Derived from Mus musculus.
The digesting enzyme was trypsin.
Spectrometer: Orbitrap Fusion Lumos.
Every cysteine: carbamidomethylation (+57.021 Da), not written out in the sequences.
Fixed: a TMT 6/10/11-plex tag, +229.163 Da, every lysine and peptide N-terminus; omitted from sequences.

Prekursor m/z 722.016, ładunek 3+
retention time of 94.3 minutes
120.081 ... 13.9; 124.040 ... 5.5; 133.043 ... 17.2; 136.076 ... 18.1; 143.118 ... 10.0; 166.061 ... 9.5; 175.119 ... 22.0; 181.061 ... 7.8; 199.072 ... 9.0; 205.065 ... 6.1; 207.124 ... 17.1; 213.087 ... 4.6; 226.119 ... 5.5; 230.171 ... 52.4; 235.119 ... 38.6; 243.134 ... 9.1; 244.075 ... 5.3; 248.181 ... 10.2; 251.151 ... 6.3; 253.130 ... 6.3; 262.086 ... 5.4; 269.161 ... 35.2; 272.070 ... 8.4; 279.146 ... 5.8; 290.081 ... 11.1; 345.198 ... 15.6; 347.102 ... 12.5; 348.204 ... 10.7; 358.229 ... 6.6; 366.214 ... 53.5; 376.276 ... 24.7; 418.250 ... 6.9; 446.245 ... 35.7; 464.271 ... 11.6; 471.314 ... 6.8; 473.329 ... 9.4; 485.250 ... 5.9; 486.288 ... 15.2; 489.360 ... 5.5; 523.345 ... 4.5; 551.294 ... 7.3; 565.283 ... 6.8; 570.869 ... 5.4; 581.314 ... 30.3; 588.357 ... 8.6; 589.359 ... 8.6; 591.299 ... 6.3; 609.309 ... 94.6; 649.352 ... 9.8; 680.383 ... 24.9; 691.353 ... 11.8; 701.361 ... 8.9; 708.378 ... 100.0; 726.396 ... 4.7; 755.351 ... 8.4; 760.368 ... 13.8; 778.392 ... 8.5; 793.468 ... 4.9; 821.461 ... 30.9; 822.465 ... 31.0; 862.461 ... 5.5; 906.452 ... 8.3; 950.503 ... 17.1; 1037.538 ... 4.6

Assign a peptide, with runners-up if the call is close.
  DTYVIECEGIGM(ox)ANPHL - near certain

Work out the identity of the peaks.
708.38 b4, 609.31 b3, 366.21 y3, 230.17 whole tag, 235.12 int. PH, 446.25 b2, 269.16 y2, 822.47 b5 13C, 821.46 b5, 581.31 a3, 680.38 a4, 136.08 imm. Y, 133.04 imm. C(cam), 207.12 int. PH-CO, 950.50 b6, 345.20 b1, 347.10 int. CEG, 691.35 y7-CH4SO, 290.08 int. EC, 348.20 y3-H2O, 243.13 int. IE, 755.35 y7, 272.07 int. EC-H2O, 551.29 y5, 418.25 a2, 591.30 b3-H2O, 251.15 y2-H2O, 205.07 int. GM(ox), 262.09 int. EC-CO, 793.47 a5

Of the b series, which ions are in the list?
b1, b2, b3, b4, b5 and b6.

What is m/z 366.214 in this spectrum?
m/z 366.214 corresponds to y3, i.e. the last 3 residues (PHL), charge 1+.

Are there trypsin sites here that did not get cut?
Missed cleavages: none.

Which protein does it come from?
RNA 3'-terminal phosphate cyclase (RtcA, Q9D7H3), residues 350 to 366.